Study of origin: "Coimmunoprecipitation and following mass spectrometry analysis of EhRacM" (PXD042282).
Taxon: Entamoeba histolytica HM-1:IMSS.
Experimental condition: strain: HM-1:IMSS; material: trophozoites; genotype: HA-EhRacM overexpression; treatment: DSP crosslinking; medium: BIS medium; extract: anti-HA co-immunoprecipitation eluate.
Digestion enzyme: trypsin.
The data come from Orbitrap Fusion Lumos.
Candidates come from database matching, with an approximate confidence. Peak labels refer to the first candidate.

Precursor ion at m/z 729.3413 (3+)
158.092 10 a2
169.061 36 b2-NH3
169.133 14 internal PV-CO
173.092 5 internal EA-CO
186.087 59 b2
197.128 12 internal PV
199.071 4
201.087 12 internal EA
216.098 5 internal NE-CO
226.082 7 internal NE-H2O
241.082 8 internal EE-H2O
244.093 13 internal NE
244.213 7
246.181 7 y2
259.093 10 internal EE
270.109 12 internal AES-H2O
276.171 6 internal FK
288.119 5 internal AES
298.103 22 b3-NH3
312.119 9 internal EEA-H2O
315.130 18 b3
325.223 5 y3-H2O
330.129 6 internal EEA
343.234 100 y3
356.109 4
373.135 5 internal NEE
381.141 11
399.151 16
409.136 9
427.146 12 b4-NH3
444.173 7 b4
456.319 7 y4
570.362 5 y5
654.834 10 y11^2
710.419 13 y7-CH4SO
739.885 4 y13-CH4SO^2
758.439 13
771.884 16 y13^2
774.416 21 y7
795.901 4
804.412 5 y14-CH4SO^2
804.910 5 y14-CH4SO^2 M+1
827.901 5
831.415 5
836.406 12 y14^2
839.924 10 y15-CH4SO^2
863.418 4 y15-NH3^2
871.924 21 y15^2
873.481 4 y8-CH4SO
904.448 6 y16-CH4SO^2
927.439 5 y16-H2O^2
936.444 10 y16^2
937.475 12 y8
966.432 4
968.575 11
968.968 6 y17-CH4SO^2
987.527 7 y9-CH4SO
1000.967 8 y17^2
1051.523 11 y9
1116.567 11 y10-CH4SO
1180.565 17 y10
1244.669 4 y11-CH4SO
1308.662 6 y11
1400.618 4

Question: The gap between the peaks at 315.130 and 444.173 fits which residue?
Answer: Between the peaks lies a gap of 129.043, matching glutamate (E), for which the residue mass is 129.043.

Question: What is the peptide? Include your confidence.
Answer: ANEEAESFKENYGM(+15.99)NIPVK
Conf.: 0.99
Could also be: -

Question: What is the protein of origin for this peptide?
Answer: Proteasome subunit alpha type (EHI_029210, C4MAW8), residues 92 to 110 (other genes whose proteins hold it: 1).

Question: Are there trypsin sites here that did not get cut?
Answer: 1 altogether: after K9.